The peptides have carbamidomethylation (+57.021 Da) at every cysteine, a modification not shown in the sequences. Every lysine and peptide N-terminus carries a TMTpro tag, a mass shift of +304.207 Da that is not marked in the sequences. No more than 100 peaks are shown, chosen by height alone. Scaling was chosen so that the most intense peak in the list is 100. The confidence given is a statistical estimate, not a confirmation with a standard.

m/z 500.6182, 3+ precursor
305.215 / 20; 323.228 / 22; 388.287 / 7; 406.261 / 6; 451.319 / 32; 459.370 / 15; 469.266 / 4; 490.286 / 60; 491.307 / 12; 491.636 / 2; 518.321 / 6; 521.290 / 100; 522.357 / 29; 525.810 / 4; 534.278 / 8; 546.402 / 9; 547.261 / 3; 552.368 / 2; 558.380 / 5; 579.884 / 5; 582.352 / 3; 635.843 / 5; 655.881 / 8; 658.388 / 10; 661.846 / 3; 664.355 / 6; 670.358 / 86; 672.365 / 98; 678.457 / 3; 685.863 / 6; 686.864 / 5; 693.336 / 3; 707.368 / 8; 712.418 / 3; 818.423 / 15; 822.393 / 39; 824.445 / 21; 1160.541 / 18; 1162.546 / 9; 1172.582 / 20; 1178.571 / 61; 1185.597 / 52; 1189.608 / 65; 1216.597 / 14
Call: TDWDRAK
Probability: 99%
Calculated mass: 1498.8389 Da; Mass error: -4.1 ppm; Share of listed intensity explained: 33%; Bond coverage: 6 of 6; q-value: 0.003; Protein: Procollagen galactosyltransferase 1 (COLGALT1, Q8NBJ5); Taxon: Homo sapiens
Peak annotations: 521.290 = b2, 490.286 = y5++, 822.393 = b4, 451.319 = y1, 522.357 = y2, 305.215 = whole tag, 707.368 = b3, 406.261 = b1, 678.457 = y3

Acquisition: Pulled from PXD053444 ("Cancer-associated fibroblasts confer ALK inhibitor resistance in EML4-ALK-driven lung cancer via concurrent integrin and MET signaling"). Taxon: Homo sapiens. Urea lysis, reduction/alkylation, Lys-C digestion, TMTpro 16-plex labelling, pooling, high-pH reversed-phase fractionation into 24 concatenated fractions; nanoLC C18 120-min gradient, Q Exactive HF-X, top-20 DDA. Sample conditions: run type: fraction series; extract: whole proteome (no phospho-enrichment); tmt channels: vehicle (DMSO) or ALK inhibitor (AL1), monoculture or coculture with fibroblasts, 4 replicates each; fraction: 15.